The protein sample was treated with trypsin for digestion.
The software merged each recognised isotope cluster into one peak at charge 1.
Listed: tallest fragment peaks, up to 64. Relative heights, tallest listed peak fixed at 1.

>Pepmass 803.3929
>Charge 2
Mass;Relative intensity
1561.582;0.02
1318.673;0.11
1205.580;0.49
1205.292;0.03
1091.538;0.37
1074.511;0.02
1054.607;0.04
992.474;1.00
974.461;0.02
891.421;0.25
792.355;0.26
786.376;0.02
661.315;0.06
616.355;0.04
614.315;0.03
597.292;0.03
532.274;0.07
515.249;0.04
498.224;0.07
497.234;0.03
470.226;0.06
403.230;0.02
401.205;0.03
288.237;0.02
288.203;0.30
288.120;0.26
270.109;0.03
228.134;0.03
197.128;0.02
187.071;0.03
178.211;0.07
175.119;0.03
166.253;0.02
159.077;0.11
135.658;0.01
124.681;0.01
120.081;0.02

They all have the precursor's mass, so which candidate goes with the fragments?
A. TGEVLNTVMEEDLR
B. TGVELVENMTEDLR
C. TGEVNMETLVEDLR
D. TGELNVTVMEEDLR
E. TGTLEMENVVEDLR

It is D, TGELNVTVMEEDLR. The matched b and y ions number 13 for A, 6 for B, 8 for C, 17 for D and 6 for E.

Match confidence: high, 99%
Fragment assignments: 159.077 (b2) | 175.119 (y1) | 187.071 (internal GE) | 228.134 (internal LN) | 270.109 (b3-H2O) | 288.120 (b3) | 288.203 (y2) | 401.205 (b4) | 403.230 (y3) | 497.234 (b5-H2O) | 498.224 (b5-NH3) | 515.249 (b5) | 532.274 (y4) | 597.292 (b6-NH3) | 614.315 (b6) | 661.315 (y5) | 792.355 (y6) | 891.421 (y7) | 974.461 (y8-H2O) | 992.474 (y8) | 1074.511 (b10) | 1091.538 (y9) | 1205.580 (y10) | 1318.673 (y11)